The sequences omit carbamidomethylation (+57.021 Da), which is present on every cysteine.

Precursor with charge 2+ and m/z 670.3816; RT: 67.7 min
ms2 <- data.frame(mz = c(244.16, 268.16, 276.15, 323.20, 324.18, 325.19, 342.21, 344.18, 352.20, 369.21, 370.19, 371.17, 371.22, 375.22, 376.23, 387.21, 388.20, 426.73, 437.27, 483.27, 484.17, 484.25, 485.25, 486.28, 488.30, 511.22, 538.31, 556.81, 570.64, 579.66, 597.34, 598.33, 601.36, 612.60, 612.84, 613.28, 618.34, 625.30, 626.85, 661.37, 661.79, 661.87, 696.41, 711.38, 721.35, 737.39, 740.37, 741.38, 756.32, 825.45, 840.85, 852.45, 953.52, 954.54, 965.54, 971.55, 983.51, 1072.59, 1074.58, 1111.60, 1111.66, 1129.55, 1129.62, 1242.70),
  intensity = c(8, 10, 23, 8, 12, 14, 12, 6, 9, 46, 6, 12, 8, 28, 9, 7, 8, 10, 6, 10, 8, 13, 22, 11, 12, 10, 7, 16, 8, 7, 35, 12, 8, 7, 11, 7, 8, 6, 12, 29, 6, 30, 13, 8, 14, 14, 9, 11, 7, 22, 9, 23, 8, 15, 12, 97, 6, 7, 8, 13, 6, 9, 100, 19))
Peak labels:
y2 276.15
y3 375.22
y4 488.30
y8 971.55
y8++ 486.28
y9 1072.59
y10 1129.62
y11 1242.70
b3 268.16
b4 369.21
b8 852.45
b9 965.54
y8-H2O 953.52
y8-NH3 954.54
y10-H2O 1111.60
b7-H2O 721.35
p-H2O++ 661.37
p-NH3++ 661.87
int(PLC) 371.17
int(PLCII) 597.34
int(PLCIIV) 696.41
Proposed sequence: PLGTPLCIIVEK
Certainty: confident, 99%
Calculated monoisotopic mass: 1338.7581 Da
Precursor mass error: -7.1 ppm
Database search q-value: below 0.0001
Measured neutral mass: 1338.749 Da
Peptide ends: one end was not made by the enzyme
Order not shown by the fragments: P5-I8, E11-K12

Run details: Sample conditions: organism: Macaca fascicularis; material: sperm. Proteins were digested with trypsin. The mass spectrometer used for acquisition was timsTOF Pro.